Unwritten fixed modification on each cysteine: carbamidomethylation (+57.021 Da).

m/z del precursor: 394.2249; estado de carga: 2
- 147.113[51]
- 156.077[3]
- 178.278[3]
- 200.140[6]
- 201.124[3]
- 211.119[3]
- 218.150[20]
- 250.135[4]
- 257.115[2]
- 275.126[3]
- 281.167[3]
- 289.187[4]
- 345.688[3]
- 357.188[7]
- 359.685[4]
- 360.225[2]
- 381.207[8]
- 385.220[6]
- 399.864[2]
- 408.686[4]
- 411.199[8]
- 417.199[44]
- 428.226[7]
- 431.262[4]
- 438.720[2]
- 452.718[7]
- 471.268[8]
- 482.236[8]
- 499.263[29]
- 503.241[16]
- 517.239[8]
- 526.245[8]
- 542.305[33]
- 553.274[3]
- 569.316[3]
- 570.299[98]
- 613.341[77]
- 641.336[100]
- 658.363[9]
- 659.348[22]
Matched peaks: y1+ +K (147.113), y2+ +A (218.150), y3+ +A (289.187), y4+ +A (360.225), y5+ +A (431.262), b3+ +[Acetyl]-SAR (357.188), b4+ +A (428.226), b5+ +A (499.263), b5++ (250.135), b6+ +A (570.299), b7+ +A (641.336), y2-H2O+ (200.140), y2-NH3+ (201.124), b4-NH3+ (411.199), b5-NH3+ (482.236), b6-NH3+ (553.274), a5+ (471.268), a6+ (542.305), a7+ (613.341), prec-H2O++ (385.220)
Candidate sequences:
1. [Acetyl]-SARAAAAK | near certain, 99%
Formula: C32H58N12O11
Calculated monoisotopic mass: 786.4348 Da
Precursor mass error: +0.6 ppm
Explained intensity: 75%
Bonds covered: 5 of 7
Precursor neutral mass: 786.435 Da

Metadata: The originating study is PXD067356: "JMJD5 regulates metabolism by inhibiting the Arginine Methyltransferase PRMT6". The study's record names Homo sapiens and Mus musculus. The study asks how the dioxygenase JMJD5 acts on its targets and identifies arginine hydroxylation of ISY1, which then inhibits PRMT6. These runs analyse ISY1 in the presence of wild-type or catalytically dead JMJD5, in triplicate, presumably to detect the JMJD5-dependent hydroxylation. Sample conditions: genotype: JMJD5 catalytically dead mutant. Enzyme used for proteolysis: trypsin. Acquisition: HCD on Orbitrap Fusion Lumos.